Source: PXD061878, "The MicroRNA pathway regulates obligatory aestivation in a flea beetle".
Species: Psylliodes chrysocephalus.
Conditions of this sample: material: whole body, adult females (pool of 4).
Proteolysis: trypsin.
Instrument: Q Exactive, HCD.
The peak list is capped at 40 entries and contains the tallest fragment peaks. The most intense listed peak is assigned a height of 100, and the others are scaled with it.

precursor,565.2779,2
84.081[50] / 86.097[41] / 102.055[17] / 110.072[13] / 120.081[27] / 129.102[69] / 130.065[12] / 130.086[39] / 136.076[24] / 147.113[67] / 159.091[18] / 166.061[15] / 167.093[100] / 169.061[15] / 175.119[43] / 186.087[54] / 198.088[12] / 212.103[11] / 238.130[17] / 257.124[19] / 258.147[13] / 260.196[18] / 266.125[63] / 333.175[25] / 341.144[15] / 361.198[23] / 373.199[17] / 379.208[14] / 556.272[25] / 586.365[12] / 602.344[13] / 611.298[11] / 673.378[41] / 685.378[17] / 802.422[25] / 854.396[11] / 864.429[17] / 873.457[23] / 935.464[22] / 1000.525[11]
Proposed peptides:
  H(+57.02)ALMTWGEK - moderate, 70%
  (+57.02)-HALMTWGEK - very weak, 20%
From protein: EF-hand domain-containing protein (PSYICH_LOCUS14767, A0A9P0D530); Protein positions: 149-157; Organism: Psylliodes chrysocephalus
Peaks accounted for under the best match:
84.081[50] "Imm-K-17" / 86.097[41] "Imm-L/I" / 102.055[17] "Imm-E" / 110.072[13] "Imm-H" / 120.081[27] "unassigned" / 129.102[69] "y1-18" / 130.065[12] "unassigned" / 130.086[39] "y1-17" / 136.076[24] "unassigned" / 147.113[67] "y1" / 159.091[18] "Imm-W" / 166.061[15] "unassigned" / 167.093[100] "a1" / 169.061[15] "unassigned" / 175.119[43] "unassigned" / 186.087[54] "unassigned" / 198.088[12] "unassigned" / 212.103[11] "unassigned" / 238.130[17] "a2" / 257.124[19] "unassigned" / 258.147[13] "y2-18" / 260.196[18] "unassigned" / 266.125[63] "b2" / 333.175[25] "y3" / 341.144[15] "unassigned" / 361.198[23] "b3-18" / 373.199[17] "unassigned" / 379.208[14] "b3" / 556.272[25] "prec-18^2" / 586.365[12] "unassigned" / 602.344[13] "unassigned" / 611.298[11] "b5" / 673.378[41] "unassigned" / 685.378[17] "unassigned" / 802.422[25] "unassigned" / 854.396[11] "b7" / 864.429[17] "y7" / 873.457[23] "unassigned" / 935.464[22] "y8" / 1000.525[11] "unassigned"